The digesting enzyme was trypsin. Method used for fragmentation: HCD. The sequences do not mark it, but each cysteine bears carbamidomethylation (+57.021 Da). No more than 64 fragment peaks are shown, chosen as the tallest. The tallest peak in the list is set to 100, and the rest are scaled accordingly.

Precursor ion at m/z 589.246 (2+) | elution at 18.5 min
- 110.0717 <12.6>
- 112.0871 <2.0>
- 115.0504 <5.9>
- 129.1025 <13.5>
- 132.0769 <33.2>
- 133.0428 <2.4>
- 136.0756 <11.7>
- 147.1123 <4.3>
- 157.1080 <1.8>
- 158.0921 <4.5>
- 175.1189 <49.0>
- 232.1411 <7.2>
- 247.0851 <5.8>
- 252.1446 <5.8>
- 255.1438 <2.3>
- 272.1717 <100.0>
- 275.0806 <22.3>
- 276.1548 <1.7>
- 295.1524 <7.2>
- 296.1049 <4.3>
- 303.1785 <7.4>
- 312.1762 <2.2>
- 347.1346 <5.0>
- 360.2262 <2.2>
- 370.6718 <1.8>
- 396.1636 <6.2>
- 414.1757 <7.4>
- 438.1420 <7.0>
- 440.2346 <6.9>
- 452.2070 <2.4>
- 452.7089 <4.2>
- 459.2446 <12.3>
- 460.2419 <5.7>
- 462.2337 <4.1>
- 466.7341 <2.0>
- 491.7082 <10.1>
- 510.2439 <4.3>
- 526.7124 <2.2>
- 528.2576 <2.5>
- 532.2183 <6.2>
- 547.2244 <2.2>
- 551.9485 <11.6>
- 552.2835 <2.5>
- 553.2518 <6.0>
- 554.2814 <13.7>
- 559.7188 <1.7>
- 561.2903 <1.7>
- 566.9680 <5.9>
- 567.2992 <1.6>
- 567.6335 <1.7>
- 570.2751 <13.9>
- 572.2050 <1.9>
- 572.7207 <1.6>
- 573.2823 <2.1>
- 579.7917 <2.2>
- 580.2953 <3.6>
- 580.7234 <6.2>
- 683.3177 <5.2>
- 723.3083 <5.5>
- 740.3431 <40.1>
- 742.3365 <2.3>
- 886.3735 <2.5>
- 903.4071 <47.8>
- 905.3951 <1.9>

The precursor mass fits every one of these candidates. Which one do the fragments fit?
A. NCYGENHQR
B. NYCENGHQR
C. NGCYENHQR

Option A. How many b and y ions does each candidate match? 12 for A, 7 for B and 6 for C.

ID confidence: 0.99
Fragment matches: 175.1189 -> y1, 303.1785 -> y2, 440.2346 -> y3, 554.2814 -> y4, 683.3177 -> y5, 740.3431 -> y6, 370.6718 -> y6^2+, 903.4071 -> y7, 452.2070 -> y7^2+, 532.2183 -> y8^2+, 275.0806 -> b2, 438.1420 -> b3, 157.1080 -> y1-H2O, 158.0921 -> y1-NH3, 723.3083 -> y6-NH3, 886.3735 -> y7-NH3, 247.0851 -> a2, 580.7234 -> precursor-NH3^2+, 110.0717 -> imm. H, 112.0871 -> imm. R-NH3, 133.0428 -> imm. C(cam), 136.0756 -> imm. Y